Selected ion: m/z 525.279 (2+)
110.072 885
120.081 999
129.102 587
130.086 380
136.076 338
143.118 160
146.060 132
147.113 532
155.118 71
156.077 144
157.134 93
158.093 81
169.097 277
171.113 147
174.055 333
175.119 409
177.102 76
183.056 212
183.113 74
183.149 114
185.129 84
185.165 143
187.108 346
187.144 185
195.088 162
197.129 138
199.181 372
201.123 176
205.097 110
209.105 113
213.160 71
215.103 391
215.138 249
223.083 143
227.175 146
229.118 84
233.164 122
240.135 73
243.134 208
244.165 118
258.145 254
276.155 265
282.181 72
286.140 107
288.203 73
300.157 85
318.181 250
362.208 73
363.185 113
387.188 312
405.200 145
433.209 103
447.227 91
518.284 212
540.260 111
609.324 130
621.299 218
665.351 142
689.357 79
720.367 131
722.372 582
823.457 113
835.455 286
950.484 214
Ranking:
* VDIGFLEEK - tentative, 50%
* VDLGFLEEK - tentative, 50%
Annotation for the leading candidate: 120.081 immonium F | 129.102 y(1)-18 | 130.086 y(1)-17 | 147.113 y(1) | 187.108 a(2) | 215.103 b(2) | 258.145 y(2)-18 | 276.155 y(2) | 286.140 internal DIG | 318.181 internal IGF | 387.188 y(3)-18 | 405.200 y(3) | 433.209 internal DIGF | 447.227 internal GFLE | 518.284 y(4) | 665.351 y(5) | 722.372 y(6) | 835.455 y(7) | 950.484 y(8)

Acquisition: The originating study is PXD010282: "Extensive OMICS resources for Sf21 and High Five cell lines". Organisms in this study: Spodoptera frugiperda and Trichoplusia ni. Experimental condition: strain: Sf21; material: cells; extract: tryptic peptides, high pH reversed-phase prefractionated; method: MaxQuant Andromeda peak list, HCD FTMS. enzyme=trypsin. Fragment peaks have been charge-reduced to 1+ wherever their charge could be determined.